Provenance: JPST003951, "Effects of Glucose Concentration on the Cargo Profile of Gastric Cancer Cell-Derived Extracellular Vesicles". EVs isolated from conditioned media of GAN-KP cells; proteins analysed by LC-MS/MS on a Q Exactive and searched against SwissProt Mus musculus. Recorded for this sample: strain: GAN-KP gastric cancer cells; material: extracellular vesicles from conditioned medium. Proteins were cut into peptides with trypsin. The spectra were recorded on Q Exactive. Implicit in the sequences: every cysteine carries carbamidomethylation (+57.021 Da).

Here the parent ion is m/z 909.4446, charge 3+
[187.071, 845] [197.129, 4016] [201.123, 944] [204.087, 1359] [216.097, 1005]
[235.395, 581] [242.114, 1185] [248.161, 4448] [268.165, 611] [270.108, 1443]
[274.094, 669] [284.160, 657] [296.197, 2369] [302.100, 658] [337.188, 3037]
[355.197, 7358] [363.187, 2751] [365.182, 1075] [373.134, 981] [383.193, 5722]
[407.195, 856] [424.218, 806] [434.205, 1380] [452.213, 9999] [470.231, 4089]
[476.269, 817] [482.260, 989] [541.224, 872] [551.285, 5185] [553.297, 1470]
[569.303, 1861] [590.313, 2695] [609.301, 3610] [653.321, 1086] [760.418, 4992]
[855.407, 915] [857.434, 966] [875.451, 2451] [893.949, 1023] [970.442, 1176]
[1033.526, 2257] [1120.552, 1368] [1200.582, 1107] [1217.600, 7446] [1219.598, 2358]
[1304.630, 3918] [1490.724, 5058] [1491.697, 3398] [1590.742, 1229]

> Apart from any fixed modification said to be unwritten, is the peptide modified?
Yes, list cyclisation to pyroglutamate on the N-terminus.

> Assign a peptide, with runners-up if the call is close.
(pyro)-QGTLSVDGEAPVVGESPSGTDGLNLDTK - firm

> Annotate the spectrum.
b5-H2O (452.213) | y12 (1217.600) | a4 (355.197) | b4 (383.193) | b6-H2O (551.285) | y7 (760.418) | y2 (248.161) | b5 (470.231) | internal-PV (197.129) | y13 (1304.630) | y12++ (609.301) | b16-H2O (1491.697) | y3 (363.187) | y5 (590.313) | y8 (875.451) | internal-PVV (296.197) | b13-NH3 (1219.598) | y10 (1033.526) | b6 (569.303) | b3 (270.108) | y11 (1120.552) | a3 (242.114) | y12-NH3 (1200.582) | b4-H2O (365.182) | internal-PVVGE (482.260) | internal-DGEA (373.134) | y8-H2O (857.434) | internal-LS (201.123) | internal-GE (187.071) | y4 (476.269) | internal-DGE (302.100) | internal-APV (268.165)

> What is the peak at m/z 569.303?
At m/z 569.303: b6, corresponding to the first 6 residues (QGTLSV), charge 1+.

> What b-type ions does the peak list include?
b3, b4, b5 and b6.

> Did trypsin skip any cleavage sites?
No missed sites.